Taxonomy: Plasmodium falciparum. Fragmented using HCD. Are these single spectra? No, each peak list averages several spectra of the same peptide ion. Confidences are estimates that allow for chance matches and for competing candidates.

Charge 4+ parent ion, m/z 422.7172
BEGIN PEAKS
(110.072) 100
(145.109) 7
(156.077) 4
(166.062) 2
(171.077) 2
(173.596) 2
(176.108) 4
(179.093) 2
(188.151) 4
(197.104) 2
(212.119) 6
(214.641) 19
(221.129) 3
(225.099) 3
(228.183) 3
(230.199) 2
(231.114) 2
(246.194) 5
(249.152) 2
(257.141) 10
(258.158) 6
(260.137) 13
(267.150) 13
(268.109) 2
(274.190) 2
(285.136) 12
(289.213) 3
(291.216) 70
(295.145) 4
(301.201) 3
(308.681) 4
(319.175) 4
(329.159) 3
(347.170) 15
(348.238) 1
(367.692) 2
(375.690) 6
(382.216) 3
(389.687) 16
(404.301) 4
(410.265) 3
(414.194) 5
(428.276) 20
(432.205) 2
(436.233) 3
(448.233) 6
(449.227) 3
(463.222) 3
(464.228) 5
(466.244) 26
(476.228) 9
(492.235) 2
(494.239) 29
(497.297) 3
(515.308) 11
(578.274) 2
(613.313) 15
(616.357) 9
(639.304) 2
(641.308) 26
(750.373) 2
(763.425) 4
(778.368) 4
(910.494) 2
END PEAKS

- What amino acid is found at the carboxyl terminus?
  K (lysine).

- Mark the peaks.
  291.216 y1 +K[+144.1021] | 428.276 y2 +H | 214.641 y2(2+) | 515.308 y3 +S | 258.158 y3(2+) | 616.357 y4 +T | 308.681 y4(2+) | 763.425 y5 +F | 382.216 y5(2+) | 910.494 y6 +F | 260.137 b1 +[+144.1021]-D | 347.170 b2 +S | 494.239 b3 +F | 641.308 b4 +F | 778.368 b5 +H | 389.687 b5(2+) | 463.222 b6(2+) +F | 274.190 y1-NH3 | 410.265 y2-H2O | 497.297 y3-H2O | 249.152 y3-H2O(2+) | 329.159 b2-H2O | 476.228 b3-H2O | 578.274 b8-H2O(2+) | 319.175 a2 | 466.244 a3 | 613.313 a4 | 750.373 a5 | 197.104 int. SH-CO | 225.099 int. SH | 257.141 int. FH-CO | 267.150 int. FF-CO | 285.136 int. FH | 295.145 int. FF | 432.205 int. FFH | 110.072 imm H | 145.109 intact tag

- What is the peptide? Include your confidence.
  1) [+144.1021]-DSFFHFFTSHK[+144.1021], very strong, 99%

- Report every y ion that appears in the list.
  y1, y2, y3, y4, y5 and y6.

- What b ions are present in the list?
  b1, b2, b3, b4, b5 and b6.

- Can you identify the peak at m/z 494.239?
  It is b3 at m/z 494.239: the first 3 residues (DSF), charge 1+.